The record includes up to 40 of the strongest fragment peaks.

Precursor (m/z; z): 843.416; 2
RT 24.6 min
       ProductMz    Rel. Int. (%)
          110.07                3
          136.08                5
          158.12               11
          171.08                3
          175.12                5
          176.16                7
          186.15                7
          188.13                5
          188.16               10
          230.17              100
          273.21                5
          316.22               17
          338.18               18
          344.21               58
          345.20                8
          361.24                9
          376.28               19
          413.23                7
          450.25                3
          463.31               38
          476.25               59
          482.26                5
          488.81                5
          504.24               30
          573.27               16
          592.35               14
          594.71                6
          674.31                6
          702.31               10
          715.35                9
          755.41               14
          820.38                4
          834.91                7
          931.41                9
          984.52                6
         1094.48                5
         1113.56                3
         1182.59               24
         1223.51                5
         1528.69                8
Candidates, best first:
1. [TMT6plex]-NC[Carbamidomethyl]S[Dehydrated]ETQYESK[TMT6plex] (90%)
Mods: a TMT 6/10/11-plex tag on the N-terminus, carbamidomethylation on C2, dehydration on S3 and a TMT 6/10/11-plex tag on K10; Formula: C65[13C]8H114N16[15N]2O25S; Theoretical neutral mass: 1684.8132 Da; Share of listed intensity explained: 76%; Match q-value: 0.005; Precursor neutral mass: 1684.817 Da; Order not fixed by the main ion series: T5-Q6
Matched peaks: 230.17 (whole tag); 476.25 (a2); 344.21 (b1); 463.31 (y2); 504.24 (b2); 1182.59 (y8); 376.28 (y1); 316.22 (a1); 573.27 (b3); 755.41 (y4); 592.35 (y3); 702.31 (b4); 931.41 (b6); 834.91 (p-17^2); 674.31 (a4); 984.52 (y6); 1094.48 (b7); 136.08 (imm. Y); 1223.51 (b8); 1113.56 (y7)

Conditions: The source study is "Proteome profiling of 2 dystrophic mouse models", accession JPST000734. Origin (species): Mus musculus. Recorded for this sample: strain: C57BL/6 background; material: tibialis anterior muscle; health: mixed: healthy and Duchenne muscular dystrophy models; time: 16 weeks of age; multiplexed genotypes: wild type, mdx, mdx52 (3 mice each); fraction: IEF fraction 52. The peptides result from digestion with trypsin. Note that the data were acquired on Q Exactive with HCD fragmentation.